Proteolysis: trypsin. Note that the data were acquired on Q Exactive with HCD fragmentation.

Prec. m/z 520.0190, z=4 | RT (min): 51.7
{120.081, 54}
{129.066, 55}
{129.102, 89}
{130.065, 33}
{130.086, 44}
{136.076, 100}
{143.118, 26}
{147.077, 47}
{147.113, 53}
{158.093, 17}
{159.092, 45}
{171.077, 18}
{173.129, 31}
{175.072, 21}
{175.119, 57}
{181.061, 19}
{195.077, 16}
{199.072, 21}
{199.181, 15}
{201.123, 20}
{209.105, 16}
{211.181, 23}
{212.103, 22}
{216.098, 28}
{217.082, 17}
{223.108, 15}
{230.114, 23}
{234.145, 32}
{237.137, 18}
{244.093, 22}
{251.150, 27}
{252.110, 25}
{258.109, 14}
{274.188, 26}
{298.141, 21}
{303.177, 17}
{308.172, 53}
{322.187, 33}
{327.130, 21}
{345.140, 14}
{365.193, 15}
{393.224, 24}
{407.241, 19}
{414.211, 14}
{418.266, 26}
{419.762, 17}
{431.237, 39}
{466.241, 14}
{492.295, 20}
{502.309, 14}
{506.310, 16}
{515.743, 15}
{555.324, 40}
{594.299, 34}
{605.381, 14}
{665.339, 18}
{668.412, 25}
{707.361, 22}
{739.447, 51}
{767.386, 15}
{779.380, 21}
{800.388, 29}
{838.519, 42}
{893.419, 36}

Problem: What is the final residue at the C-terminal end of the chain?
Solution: Residue: arginine (R).

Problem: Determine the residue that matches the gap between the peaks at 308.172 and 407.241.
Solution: For a gap of 99.069, the match is valine (V), with residue mass 99.068.

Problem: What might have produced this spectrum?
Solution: AVHVNWLINHNNAYQQR
Confidence: high, 99%

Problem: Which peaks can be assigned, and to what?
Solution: {"y1": 175.119, "y2": 303.177, "y3": 431.237, "y4": 594.299, "y5": 665.339, "y6": 779.380, "y7": 893.419, "y8^2+": 515.743, "b3": 308.172, "b4": 407.241, "b6": 707.361, "y1-NH3": 158.093, "y3-NH3": 414.211, "a2": 143.118, "int INH": 365.193, "imm. Y": 136.076, "imm. W": 159.092}